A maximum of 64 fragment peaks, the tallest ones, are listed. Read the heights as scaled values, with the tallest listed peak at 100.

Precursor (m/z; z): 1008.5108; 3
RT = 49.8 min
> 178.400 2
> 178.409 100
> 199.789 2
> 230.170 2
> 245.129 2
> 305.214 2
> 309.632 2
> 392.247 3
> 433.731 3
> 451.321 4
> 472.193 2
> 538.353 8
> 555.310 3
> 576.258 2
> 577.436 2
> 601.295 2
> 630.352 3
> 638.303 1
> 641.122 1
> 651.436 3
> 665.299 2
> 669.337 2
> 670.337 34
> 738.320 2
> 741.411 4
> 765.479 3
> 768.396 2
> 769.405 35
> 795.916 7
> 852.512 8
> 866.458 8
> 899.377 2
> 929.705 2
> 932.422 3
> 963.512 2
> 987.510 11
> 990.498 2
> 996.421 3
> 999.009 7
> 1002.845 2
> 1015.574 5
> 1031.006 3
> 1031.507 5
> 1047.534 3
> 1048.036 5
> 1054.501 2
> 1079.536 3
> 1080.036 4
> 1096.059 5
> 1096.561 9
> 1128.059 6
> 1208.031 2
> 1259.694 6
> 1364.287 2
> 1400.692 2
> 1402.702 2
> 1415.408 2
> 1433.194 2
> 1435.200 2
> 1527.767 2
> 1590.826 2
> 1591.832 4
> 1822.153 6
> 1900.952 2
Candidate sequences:
1. [TMTpro]-SYDVPPPPM[Oxidation]EPD[Dehydrated]HPFYSNISK[TMTpro] (0.80)
Precursor neutral mass: 3022.511 Da
Peak labels:
y1	451.321
y2	538.353
y3	651.436
y4	765.479
y5	852.512
y6	1015.574
y8	1259.694
y8^2	630.352
y11	1590.826
y11^2	795.916
y15^2	1031.006
y16^2	1079.536
y17^2	1128.059
b1	392.247
b2	555.310
b3	670.337
b4	769.405
b5	866.458
b6	963.512
y15-64^2	999.009
y16-64^2	1047.534
y17-64^2	1096.059
a4	741.411
internal PD[Dehydrated]HPF	576.258
internal PPPPM[Oxidation]E	665.299
tag ion	305.214
y15^2+i	1031.507
y16-64^2+i	1048.036
y16^2+i	1080.036
y17-64^2+i	1096.561
y11+i	1591.832

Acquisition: The sample analysed here came from Homo sapiens. Sample details: strain: HCT116; material: cell lysate; extract: soluble fraction after 48-58 °C heat gradient; multiplexed treatments: water control, O-acetyl-ADP-ribose, ADP-ribose, nicotinamide, NAD, AMP (1 mM each). The proteins had been digested by trypsin. MS instrument: Orbitrap Fusion Lumos | fragmentation: HCD.